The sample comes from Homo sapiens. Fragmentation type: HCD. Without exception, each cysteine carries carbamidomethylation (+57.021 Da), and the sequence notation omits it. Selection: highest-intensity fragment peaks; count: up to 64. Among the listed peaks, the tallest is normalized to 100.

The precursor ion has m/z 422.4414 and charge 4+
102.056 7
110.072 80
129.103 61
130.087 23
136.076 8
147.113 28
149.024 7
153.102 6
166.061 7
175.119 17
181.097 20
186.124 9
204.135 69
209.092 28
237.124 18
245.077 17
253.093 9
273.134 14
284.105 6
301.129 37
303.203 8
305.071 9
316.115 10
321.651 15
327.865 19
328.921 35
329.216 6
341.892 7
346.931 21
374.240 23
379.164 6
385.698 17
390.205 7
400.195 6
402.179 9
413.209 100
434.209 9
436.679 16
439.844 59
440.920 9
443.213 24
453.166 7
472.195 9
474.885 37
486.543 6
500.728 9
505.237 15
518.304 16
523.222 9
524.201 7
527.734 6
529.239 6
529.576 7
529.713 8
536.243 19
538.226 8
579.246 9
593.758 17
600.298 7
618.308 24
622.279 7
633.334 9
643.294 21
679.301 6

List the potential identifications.
TYHVDAN(+0.98)DHDQSRK - 99%

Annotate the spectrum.
110.072 = H immonium, 129.103 = y1-H2O, 474.885 = y12(3+), 147.113 = y1, 443.213 = y7(2+), 130.087 = y1-NH3, 643.294 = y11(2+), 536.243 = y9(2+), 237.124 = a2, 593.758 = y10(2+), 385.698 = y6(2+), 518.304 = y4, 402.179 = b3, 500.728 = y8(2+), 633.334 = y5, 434.209 = y7-H2O(2+), 136.076 = Y immonium, 529.576 = y13(3+) 13C, 529.239 = y13(3+), 527.734 = y9-NH3(2+)

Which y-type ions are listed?
y1, y4, y5, y6, y7, y8, y9, y10, y11, y12 and y13.

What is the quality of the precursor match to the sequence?
That is an error of -1.7 ppm, since the calculated m/z is 422.4421.